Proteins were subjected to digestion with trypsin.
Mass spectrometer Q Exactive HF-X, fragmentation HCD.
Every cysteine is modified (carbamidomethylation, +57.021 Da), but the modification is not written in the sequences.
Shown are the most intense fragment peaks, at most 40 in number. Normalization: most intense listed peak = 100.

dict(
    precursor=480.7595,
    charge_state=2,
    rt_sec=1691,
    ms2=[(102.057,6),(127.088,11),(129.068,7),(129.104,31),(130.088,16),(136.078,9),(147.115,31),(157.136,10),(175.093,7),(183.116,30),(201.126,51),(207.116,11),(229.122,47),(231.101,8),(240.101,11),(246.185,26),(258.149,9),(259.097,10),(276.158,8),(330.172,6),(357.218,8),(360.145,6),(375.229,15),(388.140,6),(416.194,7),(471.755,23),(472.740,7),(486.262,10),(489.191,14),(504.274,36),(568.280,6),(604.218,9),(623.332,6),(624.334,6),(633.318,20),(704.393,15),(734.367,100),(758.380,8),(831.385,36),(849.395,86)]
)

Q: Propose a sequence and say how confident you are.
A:
* QQSIEVEK, firm, 99%

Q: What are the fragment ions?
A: 147.115 y1, 276.158 y2, 375.229 y3, 504.274 y4, 704.393 y6, 129.104 y1-H2O, 130.088 y1-NH3, 258.149 y2-H2O, 357.218 y3-H2O, 486.262 y4-H2O, 240.101 b2-NH3, 568.280 b5-H2O, 471.755 p-H2O²⁺, 102.057 immonium E
Likely also present: LDTEEEVK (2+, m/z 481.74): 229.122 b2, 246.185 y2, 330.172 b3, 633.318 y5, 734.367 y6, 849.395 y7